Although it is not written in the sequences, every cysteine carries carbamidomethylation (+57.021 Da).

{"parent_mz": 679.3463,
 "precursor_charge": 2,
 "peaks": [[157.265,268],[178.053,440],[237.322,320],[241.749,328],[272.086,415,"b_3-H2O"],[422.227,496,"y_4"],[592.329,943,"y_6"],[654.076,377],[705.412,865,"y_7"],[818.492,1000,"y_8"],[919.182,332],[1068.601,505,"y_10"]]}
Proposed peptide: SSDSYILGLSSTK
Assignment confidence: probable, 90%
Other possibilities: nothing close
Error: +0.6 ppm
Intensity explained: 67%
Bond coverage: 5 of 12
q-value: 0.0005
Source protein: Sorting nexin (SH3PX1, Q9NCC3)
Protein positions: 179-191
Taxon: Drosophila melanogaster

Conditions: The sample is from Drosophila melanogaster. The sample: strain: S2 cell line; material: cells; extract: anti-HA immunoprecipitate, in-gel digest. The digesting enzyme was trypsin. Spectrometer: Orbitrap Fusion Lumos. Peaks come from MaxQuant's processed lists, in which most multiply charged fragments are given as 1+.